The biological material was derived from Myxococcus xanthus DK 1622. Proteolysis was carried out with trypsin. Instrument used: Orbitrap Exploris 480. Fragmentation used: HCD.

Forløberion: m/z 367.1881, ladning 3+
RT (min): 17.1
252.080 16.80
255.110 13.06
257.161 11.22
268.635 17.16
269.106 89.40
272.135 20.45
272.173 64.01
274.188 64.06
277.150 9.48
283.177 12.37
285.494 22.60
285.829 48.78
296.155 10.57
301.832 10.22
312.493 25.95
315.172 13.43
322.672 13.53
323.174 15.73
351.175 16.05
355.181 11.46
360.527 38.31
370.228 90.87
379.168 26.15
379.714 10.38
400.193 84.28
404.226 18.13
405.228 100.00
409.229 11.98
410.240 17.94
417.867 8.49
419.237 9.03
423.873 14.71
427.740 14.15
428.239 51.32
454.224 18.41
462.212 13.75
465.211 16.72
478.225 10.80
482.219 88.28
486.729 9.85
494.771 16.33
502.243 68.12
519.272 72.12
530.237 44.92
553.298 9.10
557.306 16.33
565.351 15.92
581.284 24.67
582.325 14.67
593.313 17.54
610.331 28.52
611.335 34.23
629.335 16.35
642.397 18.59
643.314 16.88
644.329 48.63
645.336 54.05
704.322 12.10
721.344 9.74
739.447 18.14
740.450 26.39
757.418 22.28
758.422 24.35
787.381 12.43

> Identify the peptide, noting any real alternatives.
1. MHVNVNMVR (99%)

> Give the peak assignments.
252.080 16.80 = n/a
255.110 13.06 = n/a
257.161 11.22 = y2-NH3
268.635 17.16 = n/a
269.106 89.40 = b2
272.135 20.45 = n/a
272.173 64.01 = n/a
274.188 64.06 = y2
277.150 9.48 = n/a
283.177 12.37 = n/a
285.494 22.60 = n/a
285.829 48.78 = n/a
296.155 10.57 = n/a
301.832 10.22 = n/a
312.493 25.95 = n/a
315.172 13.43 = n/a
322.672 13.53 = n/a
323.174 15.73 = n/a
351.175 16.05 = internal HVN
355.181 11.46 = n/a
360.527 38.31 = n/a
370.228 90.87 = n/a
379.168 26.15 = n/a
379.714 10.38 = n/a
400.193 84.28 = n/a
404.226 18.13 = n/a
405.228 100.00 = y3
409.229 11.98 = n/a
410.240 17.94 = n/a
417.867 8.49 = n/a
419.237 9.03 = n/a
423.873 14.71 = n/a
427.740 14.15 = n/a
428.239 51.32 = n/a
454.224 18.41 = a4
462.212 13.75 = n/a
465.211 16.72 = n/a
478.225 10.80 = n/a
482.219 88.28 = b4
486.729 9.85 = n/a
494.771 16.33 = n/a
502.243 68.12 = y4-NH3
519.272 72.12 = y4
530.237 44.92 = n/a
553.298 9.10 = n/a
557.306 16.33 = n/a
565.351 15.92 = n/a
581.284 24.67 = b5
582.325 14.67 = n/a
593.313 17.54 = n/a
610.331 28.52 = n/a
611.335 34.23 = n/a
629.335 16.35 = n/a
642.397 18.59 = n/a
643.314 16.88 = n/a
644.329 48.63 = n/a
645.336 54.05 = n/a
704.322 12.10 = n/a
721.344 9.74 = n/a
739.447 18.14 = n/a
740.450 26.39 = n/a
757.418 22.28 = n/a
758.422 24.35 = n/a
787.381 12.43 = n/a
Probably co-isolated: DRQPLIPERPIK [z=4] - 272.14 b2 | 400.19 b3 | 610.33 b5 | 642.40 y5 | 739.45 y6